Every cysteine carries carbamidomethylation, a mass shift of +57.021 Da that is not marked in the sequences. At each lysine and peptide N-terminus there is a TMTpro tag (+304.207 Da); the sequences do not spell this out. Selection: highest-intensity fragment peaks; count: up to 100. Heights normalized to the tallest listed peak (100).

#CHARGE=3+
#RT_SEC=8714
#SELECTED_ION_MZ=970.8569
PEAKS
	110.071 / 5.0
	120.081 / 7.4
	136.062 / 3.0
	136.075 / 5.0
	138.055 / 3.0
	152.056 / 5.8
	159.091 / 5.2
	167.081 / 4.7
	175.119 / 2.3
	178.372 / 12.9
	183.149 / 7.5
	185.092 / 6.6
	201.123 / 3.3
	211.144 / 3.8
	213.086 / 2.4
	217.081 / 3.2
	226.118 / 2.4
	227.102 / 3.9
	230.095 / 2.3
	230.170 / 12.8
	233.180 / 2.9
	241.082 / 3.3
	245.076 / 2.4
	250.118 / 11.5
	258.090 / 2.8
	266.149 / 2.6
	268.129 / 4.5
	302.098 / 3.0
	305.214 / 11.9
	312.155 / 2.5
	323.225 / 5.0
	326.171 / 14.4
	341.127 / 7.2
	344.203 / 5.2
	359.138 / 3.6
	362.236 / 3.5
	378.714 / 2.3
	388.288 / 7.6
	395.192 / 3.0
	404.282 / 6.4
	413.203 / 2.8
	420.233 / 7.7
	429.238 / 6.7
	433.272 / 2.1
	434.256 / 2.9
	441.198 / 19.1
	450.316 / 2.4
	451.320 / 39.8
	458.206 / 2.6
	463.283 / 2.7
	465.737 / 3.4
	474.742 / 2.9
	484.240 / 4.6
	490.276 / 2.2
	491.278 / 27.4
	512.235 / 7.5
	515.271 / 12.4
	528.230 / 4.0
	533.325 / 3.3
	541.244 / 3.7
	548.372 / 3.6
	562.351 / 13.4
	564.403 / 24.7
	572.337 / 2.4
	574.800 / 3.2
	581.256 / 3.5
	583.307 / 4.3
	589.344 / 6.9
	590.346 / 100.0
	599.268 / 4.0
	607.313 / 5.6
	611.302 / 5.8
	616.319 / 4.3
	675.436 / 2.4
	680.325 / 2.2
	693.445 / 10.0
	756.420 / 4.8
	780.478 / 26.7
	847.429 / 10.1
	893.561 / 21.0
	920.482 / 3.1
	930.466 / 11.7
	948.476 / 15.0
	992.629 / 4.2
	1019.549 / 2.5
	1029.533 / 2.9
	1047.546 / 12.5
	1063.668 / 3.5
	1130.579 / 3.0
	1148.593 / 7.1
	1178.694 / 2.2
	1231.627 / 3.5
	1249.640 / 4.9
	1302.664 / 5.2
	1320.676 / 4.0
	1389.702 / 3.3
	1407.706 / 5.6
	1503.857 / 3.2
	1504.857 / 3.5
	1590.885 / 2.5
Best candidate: GEVPCTVTTASPLDDAVLSELK (99%)
Molecular formula: C114[13C]14H214N26[15N]4O43S
Calculated mass: 2909.5553 Da
Precursor mass error: -2.2 ppm
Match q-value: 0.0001
Source protein: ATP synthase peripheral stalk subunit OSCP, mitochondrial (Atp5po, Q9DB20)
Location: 137-158
Fragment annotation:
b3	590.346
y1	451.320
b2	491.278
y4	780.478
y2	564.403
y5	893.561
internal-PLDD	441.198
b6	948.476
internal-EVP	326.171
a3	562.351
b7	1047.546
intact tag	305.214
b6-H2O	930.466
b5	847.429
y3	693.445
internal-PL-CO	183.149
internal-PLDDA	512.235
internal-PCT-H2O	341.127
b8	1148.593
internal-SP	185.092
internal-PLDDAV	611.302
b11	1407.706
b10-H2O	1302.664
b9	1249.640
internal-SP-H2O	167.081
y6	992.629
b10	1320.676
internal-PL	211.144
internal-PCT	359.138
y11 iso1	1504.857
b1	362.236
b9-H2O	1231.627
y7	1063.668
internal-TV	201.123
b11-H2O	1389.702
internal-SE	217.081
y11	1503.857
a6	920.482
b8-H2O	1130.579
internal-DDA	302.098
b7-H2O	1029.533
internal-PC	258.090
internal-SPLD	413.203
a2	463.283
internal-VPCT	458.206
a7	1019.549
y12	1590.885
b3-H2O	572.337
y3-H2O	675.436
internal-PC-CO	230.095
y8	1178.694

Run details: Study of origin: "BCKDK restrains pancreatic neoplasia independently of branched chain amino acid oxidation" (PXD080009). Sample source (organism): Mus musculus. Sample conditions: material: pancreas tissue; extract: phosphopeptide enrichment (Fe-NTA). Enzymatic digestion was performed using trypsin. Instrument used: Orbitrap Fusion Lumos. Fragmentation used: HCD.